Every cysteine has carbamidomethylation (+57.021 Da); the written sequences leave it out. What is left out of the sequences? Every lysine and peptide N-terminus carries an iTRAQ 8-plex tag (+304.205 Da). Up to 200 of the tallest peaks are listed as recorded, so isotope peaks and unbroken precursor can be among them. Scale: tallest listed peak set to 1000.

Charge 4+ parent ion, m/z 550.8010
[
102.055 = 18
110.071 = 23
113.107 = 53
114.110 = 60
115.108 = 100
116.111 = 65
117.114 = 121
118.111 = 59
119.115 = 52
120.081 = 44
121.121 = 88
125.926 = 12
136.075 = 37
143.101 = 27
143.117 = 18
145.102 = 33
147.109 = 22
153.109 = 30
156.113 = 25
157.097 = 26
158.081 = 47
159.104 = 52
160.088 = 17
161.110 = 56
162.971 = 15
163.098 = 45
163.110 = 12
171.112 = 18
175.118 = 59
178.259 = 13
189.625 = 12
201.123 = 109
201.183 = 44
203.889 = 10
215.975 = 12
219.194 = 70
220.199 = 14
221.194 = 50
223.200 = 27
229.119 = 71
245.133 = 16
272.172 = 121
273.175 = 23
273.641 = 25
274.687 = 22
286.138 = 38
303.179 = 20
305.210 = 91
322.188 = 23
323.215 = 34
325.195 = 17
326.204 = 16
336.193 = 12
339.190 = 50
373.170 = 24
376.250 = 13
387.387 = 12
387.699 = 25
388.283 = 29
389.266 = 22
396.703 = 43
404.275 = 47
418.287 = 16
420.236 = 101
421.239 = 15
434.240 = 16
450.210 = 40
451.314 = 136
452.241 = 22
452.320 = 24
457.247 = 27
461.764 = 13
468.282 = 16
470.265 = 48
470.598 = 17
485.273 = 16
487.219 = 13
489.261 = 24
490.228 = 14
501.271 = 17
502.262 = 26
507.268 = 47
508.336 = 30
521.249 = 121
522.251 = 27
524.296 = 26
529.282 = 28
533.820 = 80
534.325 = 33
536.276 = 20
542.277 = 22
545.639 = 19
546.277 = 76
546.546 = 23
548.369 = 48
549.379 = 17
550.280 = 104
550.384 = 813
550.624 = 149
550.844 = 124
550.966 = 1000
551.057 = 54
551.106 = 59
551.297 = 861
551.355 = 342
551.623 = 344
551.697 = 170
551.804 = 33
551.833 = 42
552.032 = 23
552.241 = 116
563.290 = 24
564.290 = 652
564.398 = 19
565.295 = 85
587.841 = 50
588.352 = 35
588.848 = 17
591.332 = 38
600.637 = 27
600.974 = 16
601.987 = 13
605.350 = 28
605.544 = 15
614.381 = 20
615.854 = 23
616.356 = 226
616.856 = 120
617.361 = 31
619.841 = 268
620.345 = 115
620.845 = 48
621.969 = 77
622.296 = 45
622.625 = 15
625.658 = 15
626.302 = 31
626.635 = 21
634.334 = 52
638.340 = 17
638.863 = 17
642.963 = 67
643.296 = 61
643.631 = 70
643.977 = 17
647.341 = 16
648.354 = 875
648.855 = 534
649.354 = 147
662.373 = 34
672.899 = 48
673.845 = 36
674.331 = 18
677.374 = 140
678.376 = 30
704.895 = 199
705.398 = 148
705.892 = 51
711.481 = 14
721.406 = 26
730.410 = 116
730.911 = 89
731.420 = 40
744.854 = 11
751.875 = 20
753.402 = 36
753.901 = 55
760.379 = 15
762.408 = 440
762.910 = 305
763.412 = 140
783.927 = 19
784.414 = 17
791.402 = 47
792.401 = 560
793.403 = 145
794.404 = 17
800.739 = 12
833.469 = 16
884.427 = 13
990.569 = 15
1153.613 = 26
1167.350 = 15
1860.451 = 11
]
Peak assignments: tag reporter at 113.107; tag reporter at 114.110; tag reporter at 115.108; tag reporter at 116.111; tag reporter at 117.114; tag reporter at 118.111; tag reporter at 119.115; tag reporter at 121.121; int. GI-CO at 143.117; int. GI at 171.112; y1+ at 175.118; int. ID-CO at 201.123; int. ID at 229.119; int. GID at 286.138; y2+ at 303.179; whole tag at 305.210; int. SGID at 373.170; b1+ at 420.236; b1+ 13C at 421.239; y3+ at 450.210; y4-CH4SO+ at 457.247; y10+++ at 470.265; y10+++ 13C at 470.598; b2-H2O+ at 489.261; b2+ at 507.268; y4+ at 521.249; y4+ 13C at 522.251; y6++ at 533.820; y6++ 13C at 534.325; b3-H2O+ at 546.277; prec-NH3++++ at 546.546; b3+ at 564.290; b3+ 13C at 565.295; y8-CH4SO++ at 587.841; y7++ at 591.332; int. GDK at 605.350; y9-CH4SO++ at 616.356; y9-CH4SO++ 13C at 616.856; y9-CH4SO++ 13C2 at 617.361; y8++ at 619.841; y8++ 13C at 620.345; y8++ 13C2 at 620.845; y5+ at 634.334; y9++ at 648.354; y9++ 13C at 648.855; y9++ 13C2 at 649.354; int. GGDK at 662.373; y10-CH4SO++ at 672.899; b4+ at 677.374; b4+ 13C at 678.376; y10++ at 704.895; y10++ 13C at 705.398; y11-CH4SO++ at 730.410; y11-CH4SO++ 13C at 730.911; y11-H2O++ at 753.402; y11-NH3++ at 753.901; y11++ at 762.408; y11++ 13C at 762.910; y11++ 13C2 at 763.412; b10++ at 783.927; b5+ at 792.401; b5+ 13C at 793.403; b5+ 13C2 at 794.404
Leading candidate: DSGIDLGGDKLAM(ox)QR (high)
Mods: oxidation on M13
Elemental formula: C78[13C]14H158N26[15N]2O31S
Monoisotopic mass: 2199.1779 Da
Mass error: -1.4 ppm
Cleavages seen: 14 of 14
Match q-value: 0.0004
Protein's organism: Phaeodactylum tricornutum

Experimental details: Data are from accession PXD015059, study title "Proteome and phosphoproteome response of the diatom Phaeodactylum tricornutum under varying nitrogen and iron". Species of origin: Phaeodactylum tricornutum. The sample: material: cells. The proteins had been digested by trypsin. Instrument used: LTQ Orbitrap Velos.